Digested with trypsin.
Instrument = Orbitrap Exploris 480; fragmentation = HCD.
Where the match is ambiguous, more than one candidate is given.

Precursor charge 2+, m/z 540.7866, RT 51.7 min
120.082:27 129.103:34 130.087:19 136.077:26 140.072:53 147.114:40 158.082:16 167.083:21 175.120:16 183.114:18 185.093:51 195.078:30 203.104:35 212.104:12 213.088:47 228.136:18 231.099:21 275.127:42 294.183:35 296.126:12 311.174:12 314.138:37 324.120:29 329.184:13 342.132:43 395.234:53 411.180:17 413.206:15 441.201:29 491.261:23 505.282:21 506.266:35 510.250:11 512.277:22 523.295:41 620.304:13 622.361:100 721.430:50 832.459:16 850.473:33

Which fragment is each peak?
m/z 622.361: y5
m/z 395.234: y3
m/z 721.430: y6
m/z 213.088: b2-H2O
m/z 342.132: b3-H2O
m/z 523.295: y4
m/z 147.114: y1
m/z 506.266: y4-NH3
m/z 294.183: y2
m/z 203.104: a2
m/z 129.103: y1-H2O
m/z 850.473: y7
m/z 441.201: b4-H2O
m/z 120.082: imm F
m/z 231.099: b2
m/z 505.282: y4-H2O
m/z 130.087: y1-NH3
m/z 228.136: internal VQ
m/z 832.459: y7-H2O
m/z 329.184: internal VQT
m/z 311.174: internal VQT-H2O

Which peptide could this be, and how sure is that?
ETEVVQTFK, 99%
Apparently also in the isolation window: SWHVVM[Oxidation]QDESTQR, 3+, precursor 540.25. Ions: y1 175.120, b3 411.180, y4 491.261, b4 510.250, y5 620.304